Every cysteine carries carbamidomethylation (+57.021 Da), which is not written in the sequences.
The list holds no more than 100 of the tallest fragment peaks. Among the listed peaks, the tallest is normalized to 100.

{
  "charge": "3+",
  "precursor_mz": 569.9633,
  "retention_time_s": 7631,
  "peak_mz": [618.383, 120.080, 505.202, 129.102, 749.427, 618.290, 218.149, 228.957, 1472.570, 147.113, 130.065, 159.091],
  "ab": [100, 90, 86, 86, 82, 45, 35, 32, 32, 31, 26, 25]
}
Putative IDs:
#1 QDNFIVNQMSSIIAK - 90%
Mods: none; Calculated mass: 1706.8662 Da; Share of listed intensity explained: 83%; Cleavages seen: 6 of 14; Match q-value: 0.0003; Protein match: Probable V-type proton ATPase subunit H 2 (vha-15, Q22494); Residues: 137-151; Taxon: Caenorhabditis elegans; Residues whose order the peaks leave open: Q1-F4, V6-Q8, S10-I13
Marked peaks: 120.080 imm F | 129.102 y_1-H2O | 147.113 y_1 | 218.149 y_2 | 505.202 b_4 | 618.290 b_5 | 618.383 y_6 | 749.427 y_7

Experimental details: This sample is of Caenorhabditis elegans origin. Recorded for this sample: material: whole animals, neuronal proteins labelled by TurboID; genotype: pkc-1(nj3) loss of function; pan-neuronal TurboID; time: young adult; extract: streptavidin-enriched proteins, total peptides. Enzymatic digestion was performed using trypsin. How were the spectra acquired? On Q Exactive HF, using HCD.